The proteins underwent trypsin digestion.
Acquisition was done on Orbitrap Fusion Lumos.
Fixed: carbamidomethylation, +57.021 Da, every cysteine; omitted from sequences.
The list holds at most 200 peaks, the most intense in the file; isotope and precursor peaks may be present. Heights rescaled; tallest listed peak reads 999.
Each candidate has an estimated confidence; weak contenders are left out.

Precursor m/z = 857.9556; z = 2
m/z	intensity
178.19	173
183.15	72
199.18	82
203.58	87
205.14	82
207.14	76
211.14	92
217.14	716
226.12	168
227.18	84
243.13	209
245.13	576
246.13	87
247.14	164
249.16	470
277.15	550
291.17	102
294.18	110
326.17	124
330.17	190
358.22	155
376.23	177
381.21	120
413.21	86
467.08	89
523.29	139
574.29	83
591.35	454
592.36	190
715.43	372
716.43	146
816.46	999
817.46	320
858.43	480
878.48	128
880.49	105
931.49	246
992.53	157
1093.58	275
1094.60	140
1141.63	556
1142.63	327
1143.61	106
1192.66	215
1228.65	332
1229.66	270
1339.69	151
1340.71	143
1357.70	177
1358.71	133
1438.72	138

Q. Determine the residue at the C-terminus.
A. Lysine, symbol K.

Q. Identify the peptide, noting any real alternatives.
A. MLLESPIDPQPLSFK (prob. 0.99)

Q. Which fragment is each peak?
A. 294.18 y(2) +FK, 381.21 y(3) +S, 591.35 y(5) +PL, 816.46 y(7) +PQ, 931.49 y(8) +D, 1141.63 y(10) +PI, 1228.65 y(11) +S, 1357.70 y(12) +E, 245.13 b(2) +ML, 358.22 b(3) +L, 574.29 b(5) +ES, 277.15 y(2)-NH3, 1339.69 y(12)-H2O, 217.14 a(2), 183.15 internal PI-CO, 199.18 internal LL-CO, 211.14 internal PI, 226.12 internal PQ, 227.18 internal LL, 243.13 internal LE, 326.17 internal PID, 330.17 internal LES, 523.29 internal PQPLS, 246.13 b(2) isotope, 817.46 y(7) isotope, 1142.63 y(10) isotope, 1229.66 y(11) isotope, 1358.71 y(12) isotope

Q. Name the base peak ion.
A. The peak at m/z 816.46 is assigned to y(7), which represents the last 7 residues (PQPLSFK), charge 1+.

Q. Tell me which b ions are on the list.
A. b2, b3 and b5.

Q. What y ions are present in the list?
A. y2, y3, y5, y7, y8, y10, y11 and y12.

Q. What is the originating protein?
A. Adipocyte plasma membrane-associated protein (APMAP, Q9HDC9), residues 59 to 73.